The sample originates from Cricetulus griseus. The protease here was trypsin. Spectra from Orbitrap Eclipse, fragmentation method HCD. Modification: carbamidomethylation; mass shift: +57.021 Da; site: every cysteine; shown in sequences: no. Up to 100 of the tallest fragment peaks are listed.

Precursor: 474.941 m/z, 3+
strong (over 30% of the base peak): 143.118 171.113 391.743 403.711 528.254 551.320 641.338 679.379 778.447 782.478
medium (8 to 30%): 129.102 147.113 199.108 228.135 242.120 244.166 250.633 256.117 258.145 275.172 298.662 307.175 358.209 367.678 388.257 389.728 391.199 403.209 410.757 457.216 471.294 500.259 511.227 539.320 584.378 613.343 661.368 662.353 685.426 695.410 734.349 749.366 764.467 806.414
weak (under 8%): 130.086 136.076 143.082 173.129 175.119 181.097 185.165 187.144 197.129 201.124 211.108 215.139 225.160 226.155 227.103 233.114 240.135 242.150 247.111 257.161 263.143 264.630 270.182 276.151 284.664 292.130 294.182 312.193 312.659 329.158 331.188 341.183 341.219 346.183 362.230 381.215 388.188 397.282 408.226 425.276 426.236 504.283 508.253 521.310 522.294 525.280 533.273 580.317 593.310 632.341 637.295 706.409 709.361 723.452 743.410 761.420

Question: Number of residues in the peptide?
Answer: Residues: 13.

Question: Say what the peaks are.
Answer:
mz,ion
129.10,y(1)-H2O
130.09,y(1)-NH3
147.11,y(1)
226.16,y(2)-H2O
244.17,y(2)
256.12,b(5)-NH3^2
264.63,b(5)^2
294.18,internal LPT-H2O
312.19,internal LPT
312.66,b(6)-NH3^2
329.16,b(3)
341.18,y(3)-NH3
341.22,internal LLN
358.21,y(3)
391.74,y(7)^2
425.28,internal LPTL
457.22,b(4)
471.29,y(4)
500.26,a(5)
511.23,b(5)-NH3
528.25,b(5)
539.32,y(10)-NH3^2
584.38,y(5)
613.34,a(6)
641.34,b(6)
685.43,y(6)
764.47,y(7)-H2O
782.48,y(7)

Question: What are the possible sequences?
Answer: GRDQALPTLLNPK
Confidence: very strong

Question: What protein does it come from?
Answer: Mannosyl-oligosaccharide glucosidase (Mogs, A0A9J7K0I4), residues 561 to 573; it is shared, with other genes numbering 3.

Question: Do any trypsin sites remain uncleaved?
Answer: Cleavage did not occur after R2; the total is 1.